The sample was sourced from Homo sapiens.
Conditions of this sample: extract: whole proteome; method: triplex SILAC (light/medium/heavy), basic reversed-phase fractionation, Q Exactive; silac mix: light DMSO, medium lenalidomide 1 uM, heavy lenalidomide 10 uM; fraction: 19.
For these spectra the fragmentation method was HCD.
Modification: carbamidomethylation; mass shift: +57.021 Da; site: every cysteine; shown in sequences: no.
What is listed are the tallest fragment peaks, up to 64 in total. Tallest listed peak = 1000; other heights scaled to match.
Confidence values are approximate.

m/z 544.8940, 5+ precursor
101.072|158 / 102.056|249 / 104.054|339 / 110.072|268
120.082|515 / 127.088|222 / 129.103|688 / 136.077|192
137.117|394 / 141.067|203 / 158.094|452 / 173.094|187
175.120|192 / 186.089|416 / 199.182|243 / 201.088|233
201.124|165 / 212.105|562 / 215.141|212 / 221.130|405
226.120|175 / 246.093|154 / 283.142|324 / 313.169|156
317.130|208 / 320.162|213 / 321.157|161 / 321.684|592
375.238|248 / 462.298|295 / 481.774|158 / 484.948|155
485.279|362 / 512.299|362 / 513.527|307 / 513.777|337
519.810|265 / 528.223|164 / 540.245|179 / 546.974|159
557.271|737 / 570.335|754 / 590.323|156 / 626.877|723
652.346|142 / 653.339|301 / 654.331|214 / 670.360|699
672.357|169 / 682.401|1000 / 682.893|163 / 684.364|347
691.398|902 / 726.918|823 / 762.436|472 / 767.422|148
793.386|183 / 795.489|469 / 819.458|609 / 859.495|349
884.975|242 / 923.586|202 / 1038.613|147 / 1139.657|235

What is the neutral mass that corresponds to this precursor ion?
The expression (m/z − 1.00728) × 5 evaluates to 2719.434 Da.

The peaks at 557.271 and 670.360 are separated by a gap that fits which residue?
The residue mass of leucine or isoleucine (L/I) is 113.084, which matches the gap of 113.089.

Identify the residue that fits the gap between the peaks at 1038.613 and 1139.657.
Observed 101.044, residue mass 101.048, matched to threonine (T).

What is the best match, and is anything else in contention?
{"ANKQDLPNAMNAAEITDKLGLHSLR": "99%"}

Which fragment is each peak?
- y1, 175.120
- y3, 375.238
- y4, 512.299
- y6, 682.401
- y7, 795.489
- y8, 923.586
- y8²⁺, 462.298
- y9, 1038.613
- y9²⁺, 519.810
- y10, 1139.657
- y10²⁺, 570.335
- y11²⁺, 626.877
- y12²⁺, 691.398
- y13²⁺, 726.918
- y13³⁺, 484.948
- y14²⁺, 762.436
- y15²⁺, 819.458
- y16²⁺, 884.975
- y16³⁺, 590.323
- y19³⁺, 684.364
- b2, 186.089
- b5, 557.271
- b6, 670.360
- b5-NH3, 540.245
- b6-H2O, 652.346
- a2, 158.094
- internal AE-CO, 173.094
- internal AE, 201.088
- internal SL, 201.124
- internal PN, 212.105
- internal IT, 215.141
- internal MN, 246.093
- internal PNA, 283.142
- internal NAM, 317.130
- internal KQDL, 485.279
- internal PNAMN, 528.223
- Q immonium, 101.072
- E immonium, 102.056
- M immonium, 104.054
- H immonium, 110.072

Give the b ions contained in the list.
b2, b5 and b6.